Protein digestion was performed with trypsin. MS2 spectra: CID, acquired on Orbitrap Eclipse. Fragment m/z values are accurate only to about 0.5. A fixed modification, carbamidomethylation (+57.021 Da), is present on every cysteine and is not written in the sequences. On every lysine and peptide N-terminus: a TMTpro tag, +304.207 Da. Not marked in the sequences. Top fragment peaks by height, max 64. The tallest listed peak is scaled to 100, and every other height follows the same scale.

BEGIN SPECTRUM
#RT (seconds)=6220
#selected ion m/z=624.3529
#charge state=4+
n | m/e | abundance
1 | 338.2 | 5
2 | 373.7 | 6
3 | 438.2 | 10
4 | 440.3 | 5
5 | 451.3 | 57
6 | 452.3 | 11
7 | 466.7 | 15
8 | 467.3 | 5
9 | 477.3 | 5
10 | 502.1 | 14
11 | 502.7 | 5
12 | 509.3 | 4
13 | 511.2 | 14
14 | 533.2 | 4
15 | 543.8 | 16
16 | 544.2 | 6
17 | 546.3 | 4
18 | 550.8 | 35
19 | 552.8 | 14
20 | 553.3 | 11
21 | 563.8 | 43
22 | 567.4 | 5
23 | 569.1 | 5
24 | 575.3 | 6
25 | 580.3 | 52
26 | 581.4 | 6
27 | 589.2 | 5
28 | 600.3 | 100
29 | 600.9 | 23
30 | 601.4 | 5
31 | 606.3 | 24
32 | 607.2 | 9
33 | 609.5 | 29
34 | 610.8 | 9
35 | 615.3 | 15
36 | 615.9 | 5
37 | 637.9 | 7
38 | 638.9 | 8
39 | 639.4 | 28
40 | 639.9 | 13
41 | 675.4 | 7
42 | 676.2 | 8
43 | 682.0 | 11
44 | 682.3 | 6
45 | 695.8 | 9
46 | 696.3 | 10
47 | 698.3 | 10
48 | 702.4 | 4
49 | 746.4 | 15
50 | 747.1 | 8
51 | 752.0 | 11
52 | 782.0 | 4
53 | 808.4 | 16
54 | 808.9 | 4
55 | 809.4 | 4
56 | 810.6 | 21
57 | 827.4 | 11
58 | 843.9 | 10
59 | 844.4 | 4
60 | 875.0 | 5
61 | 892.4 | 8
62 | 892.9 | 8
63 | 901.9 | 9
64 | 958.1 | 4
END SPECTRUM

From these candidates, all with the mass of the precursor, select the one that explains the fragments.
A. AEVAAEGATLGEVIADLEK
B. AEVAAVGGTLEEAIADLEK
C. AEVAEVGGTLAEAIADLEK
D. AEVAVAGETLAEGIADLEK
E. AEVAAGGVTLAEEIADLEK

Option A.

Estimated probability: 99%
Annotation: 600.3 = b10-H2O(2+); 451.3 = y1; 580.3 = y2; 609.5 = b10(2+); 639.4 = y9(2+); 810.6 = y13(2+); 808.4 = y4; 543.8 = b9-H2O(2+); 746.4 = b5 or y11(2+); 552.8 = b9(2+); 452.3 = y1 iso1; 752.0 = b13(2+); 843.9 = b15(2+); 696.3 = y10(2+); 610.8 = y8(2+); 892.4 = b16-H2O(2+); 637.9 = b11(2+); 581.4 = y2 iso1; 477.3 = a2; 875.0 = y14(2+); 702.4 = b12(2+); 958.1 = b17(2+); 782.0 = y12(2+)